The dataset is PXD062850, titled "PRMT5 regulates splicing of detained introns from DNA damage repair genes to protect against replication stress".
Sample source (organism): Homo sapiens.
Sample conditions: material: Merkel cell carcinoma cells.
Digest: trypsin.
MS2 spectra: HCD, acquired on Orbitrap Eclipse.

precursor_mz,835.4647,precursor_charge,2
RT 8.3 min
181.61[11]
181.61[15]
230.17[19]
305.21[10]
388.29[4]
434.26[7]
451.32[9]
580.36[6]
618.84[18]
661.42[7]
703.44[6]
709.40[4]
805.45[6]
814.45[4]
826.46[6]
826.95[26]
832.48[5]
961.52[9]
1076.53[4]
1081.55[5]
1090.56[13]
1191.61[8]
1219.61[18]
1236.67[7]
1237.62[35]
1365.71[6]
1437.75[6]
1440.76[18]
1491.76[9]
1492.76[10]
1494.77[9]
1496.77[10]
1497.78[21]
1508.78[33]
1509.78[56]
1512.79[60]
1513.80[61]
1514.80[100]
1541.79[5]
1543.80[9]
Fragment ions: y_1 (451.32), y_2 (580.36), y_3 (709.40), y_7 (1236.67), y_7^2 (618.84), b_1 (434.26), b_3 (703.44), b_4 (832.48), b_5 (961.52), b_6 (1090.56), b_7 (1219.61), a_7 (1191.61), p-18^2 (826.46), p-17^2 (826.95), whole tag (305.21)
Candidates:
1) [+304.2071]-ELREEEEK[+304.2071] [almost certain, 99%]
PTMs: a TMTpro tag on the N-terminus and a TMTpro tag on K8
Chemical formula: C59[13C]14H122N14[15N]4O25
Backbone bonds with an ion: 6 of 7
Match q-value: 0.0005
Protein's organism: Homo sapiens